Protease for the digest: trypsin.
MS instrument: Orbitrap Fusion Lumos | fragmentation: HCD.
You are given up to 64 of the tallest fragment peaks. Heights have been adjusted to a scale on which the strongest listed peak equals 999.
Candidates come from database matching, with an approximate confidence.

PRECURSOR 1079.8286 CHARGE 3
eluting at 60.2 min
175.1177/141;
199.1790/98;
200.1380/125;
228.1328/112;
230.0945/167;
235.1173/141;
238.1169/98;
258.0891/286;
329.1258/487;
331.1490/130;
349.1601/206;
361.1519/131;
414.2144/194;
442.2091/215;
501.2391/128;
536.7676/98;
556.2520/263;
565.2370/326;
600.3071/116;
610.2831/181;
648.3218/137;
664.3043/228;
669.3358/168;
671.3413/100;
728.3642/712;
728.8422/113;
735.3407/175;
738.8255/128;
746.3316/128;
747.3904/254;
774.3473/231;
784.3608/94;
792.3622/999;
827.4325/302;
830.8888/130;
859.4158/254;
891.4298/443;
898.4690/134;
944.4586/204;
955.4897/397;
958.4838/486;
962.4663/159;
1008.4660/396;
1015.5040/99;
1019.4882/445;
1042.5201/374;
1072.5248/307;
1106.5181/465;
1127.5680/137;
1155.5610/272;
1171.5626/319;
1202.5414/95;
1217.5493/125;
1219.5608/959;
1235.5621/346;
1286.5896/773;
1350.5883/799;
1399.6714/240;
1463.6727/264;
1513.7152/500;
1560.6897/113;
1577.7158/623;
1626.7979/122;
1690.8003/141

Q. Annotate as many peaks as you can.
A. y1 = 175.1177, int(IN-CO) = 200.1380, int(IN) = 228.1328, int(PC(cam)-CO) = 230.0945, int(PH) = 235.1173, int(PC(cam)) = 258.0891, int(PC(cam)A) = 329.1258, b3-H2O = 331.1490, b3 = 349.1601, int(VNM(ox)) = 361.1519, int(NWI) = 414.2144, int(PC(cam)AI) = 442.2091, y10-H2O(2+) = 501.2391, b10(2+) = 536.7676, int(PC(cam)AIN) = 556.2520, y4 = 565.2370, y5-CH4SO = 600.3071, b11(2+) = 610.2831, y5 = 664.3043, int(PC(cam)AINI) = 669.3358, y6-CH4SO = 671.3413, y7-CH4SO = 728.3642, y6 = 735.3407, b13(2+) = 738.8255, b6 = 746.3316, b14(2+) = 774.3473, y7 = 792.3622, y8-CH4SO = 827.4325, b15(2+) = 830.8888, b7 = 859.4158, y8 = 891.4298, y9-CH4SO = 898.4690, y10-CH4SO = 955.4897, b8 = 958.4838, y9 = 962.4663, b9 = 1015.5040, y10 = 1019.4882, y11-CH4SO = 1042.5201, b10 = 1072.5248, y11 = 1106.5181, b11-CH4SO = 1155.5610, y12-CH4SO = 1171.5626, b11-NH3 = 1202.5414, y12-H2O = 1217.5493, b11 = 1219.5608, y12 = 1235.5621, y13-CH4SO = 1286.5896, y13 = 1350.5883, y14-CH4SO = 1399.6714, y14 = 1463.6727, y15-CH4SO = 1513.7152, y15-NH3 = 1560.6897, y15 = 1577.7158, y16-CH4SO = 1626.7979, y16 = 1690.8003

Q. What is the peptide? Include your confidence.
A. NPHPNWIVGGM(ox)PC(cam)AINIDESGAVGAVNM(ox)ER (99%)

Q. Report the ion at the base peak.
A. Assignment for m/z 792.3622: y7, i.e. the last 7 residues (GAVNMER), charge 1+.

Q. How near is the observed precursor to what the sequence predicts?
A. That is an error of -5.0 ppm, since the calculated m/z is 1079.8340.